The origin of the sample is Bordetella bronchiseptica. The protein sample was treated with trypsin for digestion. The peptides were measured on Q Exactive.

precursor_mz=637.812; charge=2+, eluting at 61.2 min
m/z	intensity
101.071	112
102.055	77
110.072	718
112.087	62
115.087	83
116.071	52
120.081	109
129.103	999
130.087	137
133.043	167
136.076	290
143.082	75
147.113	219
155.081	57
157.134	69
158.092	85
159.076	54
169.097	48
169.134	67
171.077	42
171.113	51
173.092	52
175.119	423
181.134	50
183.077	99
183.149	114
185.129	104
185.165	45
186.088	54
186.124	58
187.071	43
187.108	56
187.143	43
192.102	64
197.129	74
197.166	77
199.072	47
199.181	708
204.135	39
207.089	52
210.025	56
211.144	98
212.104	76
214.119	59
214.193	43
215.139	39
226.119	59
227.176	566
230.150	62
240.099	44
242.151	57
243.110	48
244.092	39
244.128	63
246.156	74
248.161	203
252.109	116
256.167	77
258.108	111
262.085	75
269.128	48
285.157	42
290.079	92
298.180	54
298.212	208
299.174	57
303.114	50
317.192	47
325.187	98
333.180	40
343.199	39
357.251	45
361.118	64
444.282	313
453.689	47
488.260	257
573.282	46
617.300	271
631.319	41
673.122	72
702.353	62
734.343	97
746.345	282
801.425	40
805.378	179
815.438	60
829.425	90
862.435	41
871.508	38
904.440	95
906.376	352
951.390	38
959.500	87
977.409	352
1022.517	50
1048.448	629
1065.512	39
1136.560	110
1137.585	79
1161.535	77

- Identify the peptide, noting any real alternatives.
  ILAAC(cam)EEGNAAR
Estimated confidence: 99%

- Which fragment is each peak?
  175.119,y1+
246.156,y2+
317.192,y3+
488.260,y5+
617.300,y6+
746.345,y7+
906.376,y8+
453.689,y8++
977.409,y9+
1048.448,y10+
1161.535,y11+
227.176,b2+
298.212,b3+
158.092,y1-NH3+
199.181,a2+
243.110,int GNA
256.167,int LAA
303.114,int AAC(cam)
361.118,int AC(cam)E
102.055,Imm-E
112.087,Imm-R-NH3
133.043,Imm-C(cam)

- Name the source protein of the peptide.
  FCD domain protein (L490_5111, A0ABR4RFV2), residues 217 to 228.